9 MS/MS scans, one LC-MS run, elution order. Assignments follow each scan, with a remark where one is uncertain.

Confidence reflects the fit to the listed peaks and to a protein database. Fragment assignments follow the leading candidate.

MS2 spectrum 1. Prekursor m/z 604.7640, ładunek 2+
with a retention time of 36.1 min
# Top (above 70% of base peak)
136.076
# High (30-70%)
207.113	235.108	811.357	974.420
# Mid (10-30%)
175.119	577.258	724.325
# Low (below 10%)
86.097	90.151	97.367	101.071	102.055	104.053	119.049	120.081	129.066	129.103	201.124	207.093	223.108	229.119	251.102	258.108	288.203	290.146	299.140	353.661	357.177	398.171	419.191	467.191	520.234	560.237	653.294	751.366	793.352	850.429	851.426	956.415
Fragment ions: 175.119 y1; 290.146 y2; 419.191 y3; 520.234 y4; 577.258 y5; 724.325 y6; 811.357 y7; 974.420 y8; 235.108 b2; 398.171 b3; 353.661 y6-H2O++; 793.352 y7-H2O; 956.415 y8-H2O; 467.191 b4-H2O; 207.113 a2; 223.108 int YS-CO; 251.102 int YS; 102.055 Imm-E; 120.081 Imm-F; 136.076 Imm-Y
Sequence: AYYSFGTEDR
Match confidence: confident
Matched intensity: 86%
Protein's organism: Paracoccus denitrificans

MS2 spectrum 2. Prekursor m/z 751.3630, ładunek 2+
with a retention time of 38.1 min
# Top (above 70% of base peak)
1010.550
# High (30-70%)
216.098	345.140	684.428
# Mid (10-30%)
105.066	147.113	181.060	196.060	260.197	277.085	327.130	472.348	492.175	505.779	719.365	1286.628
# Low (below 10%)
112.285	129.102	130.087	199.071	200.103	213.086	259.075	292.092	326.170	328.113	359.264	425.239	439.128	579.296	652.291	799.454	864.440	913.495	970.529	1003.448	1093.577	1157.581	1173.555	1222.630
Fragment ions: 147.113 y1; 260.197 y2; 359.264 y3; 472.348 y4; 684.428 y6; 799.454 y7; 913.495 y8; 1010.550 y9; 505.779 y9++; 1157.581 y10; 579.296 y10++; 1286.628 y11; 216.098 b2; 345.140 b3; 492.175 b4; 129.102 y1-H2O; 130.087 y1-NH3; 1222.630 y11-CH4SO; 199.071 b2-NH3; 327.130 b3-H2O; 328.113 b3-NH3; 719.365 p-CH4SO++; 213.086 int DP; 259.075 int EM(+15.99)-H2O; 277.085 int EM(+15.99); 326.170 int PDL; 425.239 int PDLV; 652.291 int PNDPDL
Sequence: SQEM(+15.99)PNDPDLVIK
Match confidence: confident
Matched intensity: 84%

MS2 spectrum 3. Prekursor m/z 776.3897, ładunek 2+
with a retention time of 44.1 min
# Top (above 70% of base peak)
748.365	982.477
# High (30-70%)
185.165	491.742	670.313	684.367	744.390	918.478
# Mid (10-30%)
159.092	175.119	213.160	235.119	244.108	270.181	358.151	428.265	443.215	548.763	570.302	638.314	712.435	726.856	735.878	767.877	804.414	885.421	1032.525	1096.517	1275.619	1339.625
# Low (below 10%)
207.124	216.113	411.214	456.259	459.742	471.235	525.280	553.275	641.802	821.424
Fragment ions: 175.119 y1; 748.365 y6; 885.421 y7; 443.215 y7++; 982.477 y8; 491.742 y8++; 1096.517 y9; 548.763 y9++; 641.802 y10++; 1339.625 y11; 670.313 y11++; 726.856 y12++; 213.160 b2; 270.181 b3; 456.259 b4; 570.302 b5; 804.414 b7; 684.367 y6-CH4SO; 821.424 y7-CH4SO; 411.214 y7-CH4SO++; 918.478 y8-CH4SO; 459.742 y8-CH4SO++; 1032.525 y9-CH4SO; 1275.619 y11-CH4SO; 638.314 y11-CH4SO++; 553.275 b5-NH3; 185.165 a2; 428.265 a4; 744.390 p-CH4SO++; 767.877 p-NH3++; 207.124 int PH-CO; 216.113 int GW-CO; 235.119 int PH; 244.108 int GW; 358.151 int GWN; 471.235 int IGWN; 159.092 Imm-W
Sequence: VIGWNPHPEM(+15.99)LSR
Match confidence: confident
Matched intensity: 96%
Protein's organism: Paracoccus denitrificans

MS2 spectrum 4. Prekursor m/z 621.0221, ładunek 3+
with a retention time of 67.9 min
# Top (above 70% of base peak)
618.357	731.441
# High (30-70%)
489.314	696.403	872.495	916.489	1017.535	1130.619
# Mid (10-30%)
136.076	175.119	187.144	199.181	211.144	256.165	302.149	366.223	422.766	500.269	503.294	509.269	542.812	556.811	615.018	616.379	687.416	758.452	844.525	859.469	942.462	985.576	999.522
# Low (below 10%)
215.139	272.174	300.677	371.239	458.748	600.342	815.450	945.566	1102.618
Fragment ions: 175.119 y1; 489.314 y4; 618.357 y5; 731.441 y6; 366.223 y6++; 844.525 y7; 422.766 y7++; 945.566 y8; 215.139 b2; 371.239 b3; 696.403 b6; 859.469 b7; 916.489 b8; 458.748 b8++; 1017.535 b9; 509.269 b9++; 1130.619 b10; 600.342 y5-H2O; 300.677 y5-H2O++; 985.576 y9-NH3; 815.450 y14-NH3++; 999.522 b9-H2O; 500.269 b9-H2O++; 556.811 b10-H2O++; 187.144 a2; 1102.618 a10; 615.018 p-H2O+++; 211.144 int PI; 136.076 Imm-Y
Sequence: TLRPIDYGTLIESVKR
Match confidence: confident
Matched intensity: 76%
Protein's organism: Paracoccus denitrificans
Looks chimeric with: AALINAAIATVGR [z=2] - 256.165 b3; 503.294 y5; 616.379 y6; 687.416 y7; 758.452 y8; 872.495 y9

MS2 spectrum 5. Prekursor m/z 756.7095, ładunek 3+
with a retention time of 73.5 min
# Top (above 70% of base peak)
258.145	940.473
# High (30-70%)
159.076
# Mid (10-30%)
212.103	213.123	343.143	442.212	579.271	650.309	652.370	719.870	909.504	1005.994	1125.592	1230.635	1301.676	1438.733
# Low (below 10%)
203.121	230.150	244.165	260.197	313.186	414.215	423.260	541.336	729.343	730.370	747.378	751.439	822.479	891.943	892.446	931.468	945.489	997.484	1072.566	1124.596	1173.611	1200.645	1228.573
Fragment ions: 260.197 y2; 423.260 y3; 652.370 y5; 751.439 y6; 822.479 y7; 909.504 y8; 1072.566 y9; 1173.611 y10; 1230.635 y11; 1301.676 y12; 1438.733 y13; 719.870 y13++; 891.943 y16++; 940.473 y17++; 1005.994 y18++; 159.076 b2; 258.145 b3; 931.468 y17-H2O++; 997.484 y18-NH3++; 230.150 a3; 212.103 int PN; 343.143 int MPN; 442.212 int VMPN; 579.271 int PNMVH; 650.309 int PNMVHA; 892.446 y16++ isotope
Sequence: TGVMPNMVHAGTYSAVTQYLK
Match confidence: confident
Matched intensity: 82%
Protein's organism: Paracoccus denitrificans

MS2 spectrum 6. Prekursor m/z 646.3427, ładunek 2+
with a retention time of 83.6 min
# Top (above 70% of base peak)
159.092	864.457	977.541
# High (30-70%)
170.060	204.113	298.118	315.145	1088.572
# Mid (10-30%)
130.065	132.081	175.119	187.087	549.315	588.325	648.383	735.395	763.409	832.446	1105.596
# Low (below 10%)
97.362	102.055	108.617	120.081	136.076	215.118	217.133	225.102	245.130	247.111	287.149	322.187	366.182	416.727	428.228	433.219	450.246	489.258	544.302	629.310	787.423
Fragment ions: 175.119 y1; 322.187 y2; 450.246 y3; 549.315 y4; 648.383 y5; 763.409 y6; 864.457 y7; 977.541 y8; 1105.596 y9; 315.145 b2; 428.228 b3; 433.219 y3-NH3; 1088.572 y9-NH3; 544.302 y9-H2O++; 298.118 b2-NH3; 287.149 a2; 120.081 Imm-F; 159.092 Imm-W
Sequence: WQITDVVQFR
Match confidence: confident
Matched intensity: 68%
Protein's organism: Paracoccus denitrificans

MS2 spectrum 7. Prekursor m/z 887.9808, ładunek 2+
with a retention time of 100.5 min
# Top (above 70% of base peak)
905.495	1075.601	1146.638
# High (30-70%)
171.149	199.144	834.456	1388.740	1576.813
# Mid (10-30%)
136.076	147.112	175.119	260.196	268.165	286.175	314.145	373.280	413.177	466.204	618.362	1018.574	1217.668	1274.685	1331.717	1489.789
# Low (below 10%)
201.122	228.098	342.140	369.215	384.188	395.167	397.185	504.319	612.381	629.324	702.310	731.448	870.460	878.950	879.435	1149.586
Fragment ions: 147.112 y1; 260.196 y2; 373.280 y3; 504.319 y4; 618.362 y5; 731.448 y6; 834.456 y7; 905.495 y8; 1018.574 y9; 1075.601 y10; 1146.638 y11; 1217.668 y12; 1274.685 y13; 1331.717 y14; 1388.740 y15; 1489.789 y16; 1576.813 y17; 199.144 b2; 286.175 b3; 629.324 b8; 870.460 b11; 268.165 b3-H2O; 369.215 b4-H2O; 171.149 a2
Sequence: VVSTGGGAAGIACLNMLLK
Match confidence: probable
Protein's organism: Paracoccus denitrificans

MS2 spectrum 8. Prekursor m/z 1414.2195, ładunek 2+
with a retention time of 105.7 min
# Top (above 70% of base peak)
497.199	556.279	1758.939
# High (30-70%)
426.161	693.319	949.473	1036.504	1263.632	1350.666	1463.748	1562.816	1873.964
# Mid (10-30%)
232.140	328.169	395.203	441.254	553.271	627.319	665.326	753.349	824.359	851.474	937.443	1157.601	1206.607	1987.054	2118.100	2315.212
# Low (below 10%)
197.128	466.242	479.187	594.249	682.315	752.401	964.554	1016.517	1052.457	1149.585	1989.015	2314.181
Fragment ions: 1016.517 y8
Sequence: SLAVLDGAICLLDGNAGVEPQTETVWR
Match confidence: possible

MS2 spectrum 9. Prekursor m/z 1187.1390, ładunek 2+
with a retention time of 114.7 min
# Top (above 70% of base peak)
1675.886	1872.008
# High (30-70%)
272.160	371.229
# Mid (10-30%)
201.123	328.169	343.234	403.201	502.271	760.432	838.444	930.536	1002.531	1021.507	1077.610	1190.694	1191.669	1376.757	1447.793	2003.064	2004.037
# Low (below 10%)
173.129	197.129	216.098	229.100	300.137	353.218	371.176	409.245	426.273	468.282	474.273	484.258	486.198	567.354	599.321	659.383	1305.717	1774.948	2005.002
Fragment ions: 659.383 y7; 760.432 y8; 930.536 y10; 1077.610 y11; 1190.694 y12; 1305.717 y13; 1376.757 y14; 1447.793 y15; 1675.886 y17; 838.444 y17++; 1774.948 y18; 1872.008 y19; 2003.064 y20; 201.123 b2; 272.160 b3; 371.229 b4; 502.271 b5; 599.321 b6; 353.218 b4-H2O; 484.258 b5-H2O; 173.129 a2; 343.234 a4; 474.273 a5; 197.129 int PV; 229.100 int MP; 300.137 int PMA; 328.169 int VMP; 371.176 int PMAA
Sequence: SLAVMPVPMAADLFGITGAGIVSR
Match confidence: confident
Matched intensity: 84%
Protein's organism: Paracoccus denitrificans

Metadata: The sample was sourced from Paracoccus denitrificans SD1. The study asks which enzymes let Paracoccus denitrificans grow on the PET monomer ethylene glycol. Label-free whole-cell proteomics compared cells grown on ethylene glycol with cells grown on glyoxylate, and also profiled laboratory-evolved strains grown on ethylene glycol. The sample: material: cells. The proteins underwent trypsin digestion. Instrument: Orbitrap Exploris 480, HCD.